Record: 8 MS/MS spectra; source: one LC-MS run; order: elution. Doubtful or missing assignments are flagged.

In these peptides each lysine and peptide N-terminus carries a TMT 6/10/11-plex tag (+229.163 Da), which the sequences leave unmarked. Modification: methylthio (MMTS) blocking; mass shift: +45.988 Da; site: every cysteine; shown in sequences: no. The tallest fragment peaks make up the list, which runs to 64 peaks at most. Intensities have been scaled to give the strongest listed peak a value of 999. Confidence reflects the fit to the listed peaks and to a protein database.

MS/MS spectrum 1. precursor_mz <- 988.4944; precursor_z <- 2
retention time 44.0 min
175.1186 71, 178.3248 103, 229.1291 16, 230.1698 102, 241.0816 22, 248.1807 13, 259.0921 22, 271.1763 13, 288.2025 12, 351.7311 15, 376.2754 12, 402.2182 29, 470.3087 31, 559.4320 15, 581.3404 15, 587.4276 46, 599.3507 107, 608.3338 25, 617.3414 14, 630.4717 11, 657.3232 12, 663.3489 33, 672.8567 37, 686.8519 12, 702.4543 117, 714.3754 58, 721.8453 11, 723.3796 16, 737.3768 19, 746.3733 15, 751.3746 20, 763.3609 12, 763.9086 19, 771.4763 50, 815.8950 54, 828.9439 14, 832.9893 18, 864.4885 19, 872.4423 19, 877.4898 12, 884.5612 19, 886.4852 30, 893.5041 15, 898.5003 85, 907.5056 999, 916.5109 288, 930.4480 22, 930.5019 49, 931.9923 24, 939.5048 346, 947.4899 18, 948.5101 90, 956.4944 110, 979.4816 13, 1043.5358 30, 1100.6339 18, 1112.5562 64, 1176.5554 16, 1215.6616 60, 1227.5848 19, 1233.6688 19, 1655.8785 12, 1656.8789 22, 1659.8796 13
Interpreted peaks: y1 +R (175.1186); y2 +L (288.2025); y5 +EM[+15.9949]V (663.3489); b1 +K (587.4276); b2 +D (702.4543); b7++ (657.3232); b8++ +E (721.8453); y2-NH3 (271.1763); y4-CH4SO (470.3087); y5-CH4SO (599.3507); y6-CH4SO (714.3754); y8-CH4SO (930.4480); y9-CH4SO (1043.5358); y10-H3PO4 (1176.5554); b3-H3PO4 (771.4763); b4-H3PO4 (884.5612); b6-H3PO4 (1100.6339); b7-H3PO4 (1215.6616); b7-H3PO4++ (608.3338); b8-H3PO4++ (672.8567); b9-H3PO4++ (746.3733); a1 (559.4320); p-H3PO4++ (939.5048); p-CH4SO++ (956.4944); p-H2O++ (979.4816); whole tag (230.1698)
Rank 1: KDS[+79.9663]ISEDEM[+15.9949]VLR 0.90 or KDSIS[+79.9663]EDEM[+15.9949]VLR 0.05
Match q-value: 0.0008

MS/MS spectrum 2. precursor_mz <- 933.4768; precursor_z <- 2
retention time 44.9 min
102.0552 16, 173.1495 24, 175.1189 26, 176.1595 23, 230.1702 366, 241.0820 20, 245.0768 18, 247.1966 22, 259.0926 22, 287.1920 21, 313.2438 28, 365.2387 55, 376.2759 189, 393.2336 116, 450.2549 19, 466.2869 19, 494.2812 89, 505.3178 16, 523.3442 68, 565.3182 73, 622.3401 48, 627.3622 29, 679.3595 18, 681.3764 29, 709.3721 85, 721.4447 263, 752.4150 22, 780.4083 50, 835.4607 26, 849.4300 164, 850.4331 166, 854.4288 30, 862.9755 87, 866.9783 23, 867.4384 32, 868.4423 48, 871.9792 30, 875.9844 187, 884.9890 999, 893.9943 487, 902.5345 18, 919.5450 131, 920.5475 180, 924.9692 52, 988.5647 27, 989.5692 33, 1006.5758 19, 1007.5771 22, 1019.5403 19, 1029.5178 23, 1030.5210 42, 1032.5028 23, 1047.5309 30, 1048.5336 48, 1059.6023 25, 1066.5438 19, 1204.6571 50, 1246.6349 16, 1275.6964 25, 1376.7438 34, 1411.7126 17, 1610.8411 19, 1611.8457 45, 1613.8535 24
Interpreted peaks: y1 +K (376.2759); y2 +F (523.3442); y4 +PT (721.4447); y6 +PT (919.5450); b1 +Y (393.2336); b2 +T (494.2812); b3 +A (565.3182); b4 +G (622.3401); b5 +S (709.3721); b6 +A (780.4083); y7-H3PO4 (988.5647); y8-H3PO4 (1059.6023); b7-H3PO4 (849.4300); b9-H3PO4 (1047.5309); a1 (365.2387); a2 (466.2869); a5 (681.3764); a6 (752.4150); p-NH3++ (924.9692); whole tag (230.1702); b7-H3PO4 13C (850.4331); y7-H3PO4 13C (989.5692)
Rank 1: YTAGSAS[+79.9663]PTPTFK 0.95
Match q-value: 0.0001

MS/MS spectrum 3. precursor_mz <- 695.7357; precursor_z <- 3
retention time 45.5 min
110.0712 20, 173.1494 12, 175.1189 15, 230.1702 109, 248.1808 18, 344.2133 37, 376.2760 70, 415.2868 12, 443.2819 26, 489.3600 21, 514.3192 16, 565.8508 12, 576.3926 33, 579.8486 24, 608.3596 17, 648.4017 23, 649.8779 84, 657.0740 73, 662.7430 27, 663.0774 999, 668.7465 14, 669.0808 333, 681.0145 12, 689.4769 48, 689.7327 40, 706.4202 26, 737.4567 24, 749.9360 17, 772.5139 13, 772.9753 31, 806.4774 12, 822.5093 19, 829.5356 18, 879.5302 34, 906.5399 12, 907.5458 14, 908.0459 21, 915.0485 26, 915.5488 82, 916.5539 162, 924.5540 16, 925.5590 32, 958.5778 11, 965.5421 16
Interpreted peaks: y1 +K (376.2760); y2 +I (489.3600); y3 +S (576.3926); y4 +L (689.4769); b1 +N (344.2133); b2 +V (443.2819); b3 +A (514.3192); b7++ (579.8486); b8++ +G (608.3596); y5-H3PO4 (772.5139); y6-H3PO4 (829.5356); y7-H3PO4 (958.5778); y10-H3PO4++ (737.4567); y11-H3PO4++ (772.9753); y12-H3PO4++ (822.5093); b9-H3PO4++ (649.8779); b10-H3PO4++ (706.4202); b11-H3PO4++ (749.9360); b12-H3PO4++ (806.4774); a2 (415.2868); p-H3PO4+++ (663.0774); p-H2O+++ (689.7327); whole tag (230.1702)
Rank 1: NVAGTKEGT[+79.9663]LSIK 0.99

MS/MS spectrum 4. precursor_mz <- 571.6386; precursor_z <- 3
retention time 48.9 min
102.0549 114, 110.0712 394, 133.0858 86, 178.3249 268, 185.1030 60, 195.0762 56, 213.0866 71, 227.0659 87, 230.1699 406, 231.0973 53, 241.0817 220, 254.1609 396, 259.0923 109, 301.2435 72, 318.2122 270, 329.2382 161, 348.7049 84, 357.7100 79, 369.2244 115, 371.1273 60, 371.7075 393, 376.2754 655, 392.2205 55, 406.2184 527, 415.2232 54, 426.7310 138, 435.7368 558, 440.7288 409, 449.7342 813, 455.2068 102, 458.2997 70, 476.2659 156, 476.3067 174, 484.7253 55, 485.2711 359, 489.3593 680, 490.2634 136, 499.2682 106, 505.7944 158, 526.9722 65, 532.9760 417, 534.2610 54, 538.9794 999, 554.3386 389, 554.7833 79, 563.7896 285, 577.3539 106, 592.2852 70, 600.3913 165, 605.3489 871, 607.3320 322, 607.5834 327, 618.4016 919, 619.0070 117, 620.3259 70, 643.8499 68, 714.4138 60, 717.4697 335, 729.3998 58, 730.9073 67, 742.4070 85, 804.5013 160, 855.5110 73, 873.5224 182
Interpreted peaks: y1 +K (376.2754); y2 +L (489.3593); y3 +E (618.4016); y4 +V (717.4697); y5 +S (804.5013); y7++ +HS[+79.9663] (554.7833); b1 +V (329.2382); b2 +F (476.3067); b3 +E (605.3489); b4 +H (742.4070); b4++ (371.7075); b5++ +S[+79.9663] (455.2068); y3-H2O (600.3913); y6-H3PO4 (873.5224); y7-H3PO4++ (505.7944); y9-H3PO4++ (643.8499); b2-H2O (458.2997); b5-H3PO4++ (406.2184); b6-H3PO4++ (449.7342); b7-H3PO4++ (499.2682); b8-H3PO4++ (563.7896); b9-H3PO4++ (620.3259); a1 (301.2435); a3 (577.3539); a4 (714.4138); p-H3PO4+++ (538.9794); imm E (102.0549); imm H (110.0712); whole tag (230.1699)
Rank 1: VFEHS[+79.9663]SVELK 0.99
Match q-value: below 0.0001

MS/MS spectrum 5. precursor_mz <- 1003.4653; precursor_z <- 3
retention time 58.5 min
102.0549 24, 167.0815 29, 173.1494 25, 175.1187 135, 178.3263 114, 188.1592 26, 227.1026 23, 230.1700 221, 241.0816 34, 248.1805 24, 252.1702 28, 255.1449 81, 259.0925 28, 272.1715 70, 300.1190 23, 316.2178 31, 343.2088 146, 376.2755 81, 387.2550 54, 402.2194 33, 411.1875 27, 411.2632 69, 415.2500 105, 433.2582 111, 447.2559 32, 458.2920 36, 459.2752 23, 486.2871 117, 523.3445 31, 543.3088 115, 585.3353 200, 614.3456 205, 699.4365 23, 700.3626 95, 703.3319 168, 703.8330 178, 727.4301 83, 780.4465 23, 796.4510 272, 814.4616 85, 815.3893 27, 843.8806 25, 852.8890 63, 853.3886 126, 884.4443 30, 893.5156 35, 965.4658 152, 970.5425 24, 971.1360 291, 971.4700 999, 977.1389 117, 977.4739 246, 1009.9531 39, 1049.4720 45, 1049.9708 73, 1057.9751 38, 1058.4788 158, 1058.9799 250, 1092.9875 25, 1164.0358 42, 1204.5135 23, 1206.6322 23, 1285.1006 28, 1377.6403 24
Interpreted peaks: y1 +R (175.1187); y2 +P (272.1715); y3 +A (343.2088); y5 +LE (585.3353); y6 +D (700.3626); y7 +D (815.3893); y12++ (703.3319); y15++ +PSD (852.8890); y19++ (1057.9751); b2 +NA (415.2500); b3 +A (486.2871); b4 +G (543.3088); b5 +A (614.3456); b6 +I (727.4301); y2-NH3 (255.1449); y10-NH3 (1204.5135); y15-H2O++ (843.8806); y19-NH3++ (1049.4720); b7-H3PO4 (796.4510); b11-H3PO4 (1206.6322); a1 (316.2178); a2 (387.2550); a3 (458.2920); a6 (699.4365); int PSD (300.1190); int PPSE (411.1875); imm E (102.0549); whole tag (230.1700); y12++ 13C (703.8330); y15++ 13C (853.3886); y19-NH3++ 13C (1049.9708)
Rank 1: NAAGAIS[+79.9663]PPSEPSDAITCRDDLEAPR 0.75 or NAAGAISPPS[+79.9663]EPSDAITCRDDLEAPR 0.15

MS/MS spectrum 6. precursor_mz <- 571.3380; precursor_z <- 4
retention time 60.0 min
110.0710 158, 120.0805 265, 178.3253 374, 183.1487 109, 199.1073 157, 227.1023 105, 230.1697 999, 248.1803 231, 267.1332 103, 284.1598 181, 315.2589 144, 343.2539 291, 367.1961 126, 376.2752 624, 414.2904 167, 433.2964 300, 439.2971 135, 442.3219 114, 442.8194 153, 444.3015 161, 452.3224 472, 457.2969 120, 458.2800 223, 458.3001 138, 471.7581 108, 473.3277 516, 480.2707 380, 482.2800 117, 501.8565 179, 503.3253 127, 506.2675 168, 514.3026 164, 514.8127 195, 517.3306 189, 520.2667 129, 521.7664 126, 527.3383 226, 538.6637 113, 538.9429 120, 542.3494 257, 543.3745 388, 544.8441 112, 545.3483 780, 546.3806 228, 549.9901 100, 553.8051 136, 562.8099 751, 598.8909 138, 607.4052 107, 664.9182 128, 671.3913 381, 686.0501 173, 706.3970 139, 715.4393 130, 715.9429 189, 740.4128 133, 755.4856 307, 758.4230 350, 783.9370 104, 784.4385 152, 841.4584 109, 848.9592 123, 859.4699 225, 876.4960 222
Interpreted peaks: y1 +K (376.2752); y2 +G (433.2964); y3 +L (546.3806); y4++ +K (452.3224); y5++ +V (501.8565); b1 +I (343.2539); b2 +T (444.3015); b3 +T (545.3483); b5 +PL (755.4856); y6-H3PO4++ (543.3745); y7-H3PO4++ (607.4052); y8-H3PO4++ (664.9182); y9-H3PO4++ (715.4393); b3-H2O (527.3383); a1 (315.2589); whole tag (230.1697); y9-H3PO4++ 13C (715.9429)
Rank 1: ITTPLTDQT[+79.9663]VKLGK 0.99
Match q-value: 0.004

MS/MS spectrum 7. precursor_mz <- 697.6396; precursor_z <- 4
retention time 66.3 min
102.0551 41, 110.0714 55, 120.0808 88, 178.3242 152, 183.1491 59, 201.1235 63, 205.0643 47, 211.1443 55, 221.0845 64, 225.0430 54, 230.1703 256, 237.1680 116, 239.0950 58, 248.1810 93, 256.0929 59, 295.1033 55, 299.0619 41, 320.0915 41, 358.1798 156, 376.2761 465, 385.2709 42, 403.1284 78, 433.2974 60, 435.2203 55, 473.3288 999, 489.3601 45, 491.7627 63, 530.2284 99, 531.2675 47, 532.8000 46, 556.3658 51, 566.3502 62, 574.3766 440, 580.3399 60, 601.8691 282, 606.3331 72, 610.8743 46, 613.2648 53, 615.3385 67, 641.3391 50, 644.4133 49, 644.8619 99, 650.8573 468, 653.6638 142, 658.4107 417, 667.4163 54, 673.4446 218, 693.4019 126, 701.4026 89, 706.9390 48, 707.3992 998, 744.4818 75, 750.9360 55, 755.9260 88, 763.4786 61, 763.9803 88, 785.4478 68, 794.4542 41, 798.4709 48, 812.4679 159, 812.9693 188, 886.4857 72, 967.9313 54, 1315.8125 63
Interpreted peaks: y1 +K (376.2761); y2 +P (473.3288); y2++ (237.1680); y3 +T (574.3766); y4 +V (673.4446); y5 +A (744.4818); b6++ (615.3385); b7++ +A (650.8573); b8++ +L (707.3992); b9++ +P (755.9260); b10++ +I (812.4679); y3-H2O (556.3658); b3-H3PO4++ (385.2709); b5-H2O++ (532.8000); b6-H3PO4++ (566.3502); b6-H2O++ (606.3331); b7-H3PO4++ (601.8691); b8-H3PO4 (1315.8125); b8-H3PO4++ (658.4107); b9-H3PO4++ (706.9390); b10-H3PO4++ (763.4786); int LP-CO (183.1491); int VT (201.1235); int M[+15.9949]G (205.0643); int LP (211.1443); int M[+15.9949]GD (320.0915); int PIM[+15.9949] (358.1798); int PIM[+15.9949]GD (530.2284); imm F (120.0808); whole tag (230.1703); b10-H3PO4++ 13C (763.9803); b10++ 13C (812.9693)
Rank 1: KLS[+79.9663]QSFALPIM[+15.9949]GDTAVTPK 0.90 or KLSQS[+79.9663]FALPIM[+15.9949]GDTAVTPK 0.10
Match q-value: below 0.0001

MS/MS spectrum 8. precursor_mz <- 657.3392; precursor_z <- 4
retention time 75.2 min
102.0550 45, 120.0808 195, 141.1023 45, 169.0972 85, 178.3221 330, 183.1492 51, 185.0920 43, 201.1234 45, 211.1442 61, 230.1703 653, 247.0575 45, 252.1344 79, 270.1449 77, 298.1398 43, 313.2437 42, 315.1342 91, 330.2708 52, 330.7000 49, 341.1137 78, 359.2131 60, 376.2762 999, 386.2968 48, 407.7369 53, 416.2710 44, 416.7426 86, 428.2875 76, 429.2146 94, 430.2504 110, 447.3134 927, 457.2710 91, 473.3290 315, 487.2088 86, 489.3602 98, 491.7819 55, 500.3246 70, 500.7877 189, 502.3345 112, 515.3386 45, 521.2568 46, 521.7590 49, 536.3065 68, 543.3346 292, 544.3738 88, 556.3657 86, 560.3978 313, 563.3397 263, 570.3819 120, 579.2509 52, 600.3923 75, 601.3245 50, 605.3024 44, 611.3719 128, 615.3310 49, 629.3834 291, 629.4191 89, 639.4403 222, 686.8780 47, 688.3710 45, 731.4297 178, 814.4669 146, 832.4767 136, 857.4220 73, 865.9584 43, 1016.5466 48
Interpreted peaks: y1 +K (376.2762); y2 +P (473.3290); y6++ (487.2088); y8++ +PS (579.2509); b2 +SV (416.2710); b3 +F (563.3397); b5 +PA (731.4297); b6 +T (832.4767); y4-H3PO4 (629.3834); b6-H2O (814.4669); int PAT-H2O (252.1344); int PAT (270.1449); imm F (120.0808); whole tag (230.1703)
Rank 1: SVFPATVSAVLPAPSPCSS[+79.9663]PK 0.50 or SVFPATVSAVLPAPSPCS[+79.9663]SPK 0.20 or SVFPATVS[+79.9663]AVLPAPSPCSSPK 0.15 or something unlisted 0.15

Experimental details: The material is from Mus musculus. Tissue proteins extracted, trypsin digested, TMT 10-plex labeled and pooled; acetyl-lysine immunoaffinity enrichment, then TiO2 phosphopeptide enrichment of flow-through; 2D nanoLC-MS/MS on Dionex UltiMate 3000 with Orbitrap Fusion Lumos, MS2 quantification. The sample: strain: C57BL/6J; material: quadriceps muscle; extract: TiO2 phosphopeptide enrichment (acetyl-lysine flow-through); sex: male; mixed groups: young, aged, aged + Corylin, pooled reference. Proteolytic enzyme: trypsin. Measurements were performed with Orbitrap Fusion Lumos as the instrument.